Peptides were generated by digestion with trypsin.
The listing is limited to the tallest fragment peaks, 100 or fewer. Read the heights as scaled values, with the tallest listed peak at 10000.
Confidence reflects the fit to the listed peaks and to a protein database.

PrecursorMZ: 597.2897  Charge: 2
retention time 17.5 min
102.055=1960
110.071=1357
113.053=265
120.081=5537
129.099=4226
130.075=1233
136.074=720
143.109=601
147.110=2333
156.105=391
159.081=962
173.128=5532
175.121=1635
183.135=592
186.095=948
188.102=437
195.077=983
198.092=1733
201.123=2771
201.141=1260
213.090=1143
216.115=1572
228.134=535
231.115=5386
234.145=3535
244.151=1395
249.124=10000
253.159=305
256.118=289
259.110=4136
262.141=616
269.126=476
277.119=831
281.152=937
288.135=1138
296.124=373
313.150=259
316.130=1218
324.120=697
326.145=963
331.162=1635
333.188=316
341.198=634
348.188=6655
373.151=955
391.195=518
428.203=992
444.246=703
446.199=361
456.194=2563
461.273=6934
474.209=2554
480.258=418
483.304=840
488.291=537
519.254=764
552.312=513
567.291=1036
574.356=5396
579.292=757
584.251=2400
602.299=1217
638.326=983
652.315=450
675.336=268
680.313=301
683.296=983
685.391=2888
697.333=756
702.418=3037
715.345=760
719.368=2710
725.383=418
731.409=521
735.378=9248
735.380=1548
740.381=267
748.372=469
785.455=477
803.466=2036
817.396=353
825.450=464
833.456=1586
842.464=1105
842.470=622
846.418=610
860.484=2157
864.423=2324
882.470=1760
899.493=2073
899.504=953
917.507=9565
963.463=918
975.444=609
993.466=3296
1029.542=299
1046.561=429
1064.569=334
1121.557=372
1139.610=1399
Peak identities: 175.12 y1 +R, 333.19 y3 +AS, 480.26 y4 +F, 567.29 y5 +S, 638.33 y6 +A, 735.38 y7 +P, 864.42 y8 +E, 993.47 y9 +E, 201.12 b2 +SL, 846.42 y8-18, 975.44 y9-18, 173.13 a2, 102.06 imm E, 120.08 imm F
Putative peptide: SLEEPASFASR
Est. probability: 0.90
Modified residues: none | Precursor error: -6.3 ppm | Bonds covered: 8 of 10 | Termini: one end was not made by the enzyme | Stretches of unproven order: S1-L2, A9-S10